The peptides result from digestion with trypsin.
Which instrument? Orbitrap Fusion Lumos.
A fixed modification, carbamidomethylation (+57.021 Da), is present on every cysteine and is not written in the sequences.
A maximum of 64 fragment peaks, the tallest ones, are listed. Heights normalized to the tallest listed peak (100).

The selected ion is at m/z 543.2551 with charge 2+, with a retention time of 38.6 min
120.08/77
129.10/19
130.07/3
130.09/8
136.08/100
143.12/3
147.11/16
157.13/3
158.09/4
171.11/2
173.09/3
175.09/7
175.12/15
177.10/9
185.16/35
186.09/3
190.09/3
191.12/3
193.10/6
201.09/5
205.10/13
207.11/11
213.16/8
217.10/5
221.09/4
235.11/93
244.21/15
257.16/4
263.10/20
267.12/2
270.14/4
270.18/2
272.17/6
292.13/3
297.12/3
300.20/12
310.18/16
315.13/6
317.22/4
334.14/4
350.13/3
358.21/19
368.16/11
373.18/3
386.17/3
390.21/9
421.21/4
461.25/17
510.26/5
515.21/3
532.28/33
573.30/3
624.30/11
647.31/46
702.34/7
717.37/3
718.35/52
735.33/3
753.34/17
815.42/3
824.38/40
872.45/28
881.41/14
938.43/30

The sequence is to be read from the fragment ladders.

Precursor (2+) at m/z 543.2551: neutral mass 1084.496 Da.

y-ion ladder, read starting at the C-terminus, from H2O plus a proton (19.018):
y1 175.12: +156.10 = R
y3 390.21: +215.09 = a gap that may be N + T, or Q + S (this step gives no order)
y4 461.25: +71.04 = A
y5 532.28: +71.03 = A
y6 647.31: +115.03 = maybe D
y7 718.35: +71.04 = A
y8 881.41: +163.06 = Y
y9 938.43: +57.02 = G
What is left from the last y ion to MH+: 147.07 = F

b series, reading in from the N-terminus, initial value a proton (1.007):
b2 205.10: +204.09 = a gap that may be F + G (this step gives no order)
b3 368.16: +163.06 = Y

What the steps support is FGYA<115.03>AA<215.09>R; they leave the rest open.

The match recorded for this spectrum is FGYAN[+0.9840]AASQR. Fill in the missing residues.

- N[+0.9840]: calculated 115.027, observed 115.03
- SQ: calculated 215.091, observed 215.09
Its calculated mass is 1084.494 Da, and the precursor gives 1084.496.

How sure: 99%
Identified fragments: y1 = 175.12 | y3 = 390.21 | y4 = 461.25 | y5 = 532.28 | y6 = 647.31 | y7 = 718.35 | y8 = 881.41 | y9 = 938.43 | b2 = 205.10 | b3 = 368.16 | y1-NH3 = 158.09 | y3-NH3 = 373.18 | a2 = 177.10 | internal-GY-CO = 193.10 | internal-YA-CO = 207.11 | internal-GY = 221.09 | internal-YA = 235.11 | internal-GYA = 292.13 | internal-YAN[+0.9840] = 350.13 | F immonium = 120.08 | Y immonium = 136.08